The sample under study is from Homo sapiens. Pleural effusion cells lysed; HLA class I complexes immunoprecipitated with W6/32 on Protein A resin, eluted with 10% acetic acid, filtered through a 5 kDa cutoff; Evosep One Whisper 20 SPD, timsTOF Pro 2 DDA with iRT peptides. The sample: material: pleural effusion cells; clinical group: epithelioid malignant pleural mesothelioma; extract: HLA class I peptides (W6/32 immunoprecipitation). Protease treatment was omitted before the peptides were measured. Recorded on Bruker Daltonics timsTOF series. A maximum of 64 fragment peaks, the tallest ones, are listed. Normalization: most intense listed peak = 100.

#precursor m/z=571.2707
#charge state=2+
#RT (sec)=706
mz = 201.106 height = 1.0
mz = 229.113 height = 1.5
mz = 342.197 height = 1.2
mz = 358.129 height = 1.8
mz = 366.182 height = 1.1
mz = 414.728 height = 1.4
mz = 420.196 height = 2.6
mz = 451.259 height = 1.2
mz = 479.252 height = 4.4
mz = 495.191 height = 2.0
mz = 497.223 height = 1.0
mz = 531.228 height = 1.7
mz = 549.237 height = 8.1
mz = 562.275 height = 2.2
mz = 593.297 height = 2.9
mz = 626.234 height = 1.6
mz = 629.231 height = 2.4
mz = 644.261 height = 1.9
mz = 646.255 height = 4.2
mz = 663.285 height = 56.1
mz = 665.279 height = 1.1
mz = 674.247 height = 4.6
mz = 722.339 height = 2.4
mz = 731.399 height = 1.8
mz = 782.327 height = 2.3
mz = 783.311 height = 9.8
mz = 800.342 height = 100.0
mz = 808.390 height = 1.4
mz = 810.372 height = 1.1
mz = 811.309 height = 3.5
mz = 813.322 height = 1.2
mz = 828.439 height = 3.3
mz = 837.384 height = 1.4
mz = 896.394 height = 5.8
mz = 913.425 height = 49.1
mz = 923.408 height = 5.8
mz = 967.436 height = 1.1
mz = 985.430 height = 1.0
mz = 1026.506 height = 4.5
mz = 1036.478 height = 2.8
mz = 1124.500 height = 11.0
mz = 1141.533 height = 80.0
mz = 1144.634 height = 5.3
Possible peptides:
1. DIIHNENMR 99%
Mods: none
Calculated monoisotopic mass: 1140.5346 Da
Mass error: -6.8 ppm
Bonds covered: 7 of 8
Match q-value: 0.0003
Protein: Ezrin (EZR, P15311)
Organism: Homo sapiens
Order not fixed by the main ion series: N7-M8
Assignments: 800.342 -> y6, 1141.533 -> parent, 663.285 -> y5, 913.425 -> y7, 783.311 -> y6-NH3, 549.237 -> y4, 896.394 -> y7-NH3, 1026.506 -> y8, 479.252 -> b4, 646.255 -> y5-NH3, 593.297 -> b5, 420.196 -> y3, 722.339 -> b6, 782.327 -> y6-H2O, 562.275 -> parent-H2O++, 495.191 -> HNEN internal, 358.129 -> NEN internal, 531.228 -> y4-H2O, 229.113 -> b2, 451.259 -> a4, 342.197 -> b3, 967.436 -> b8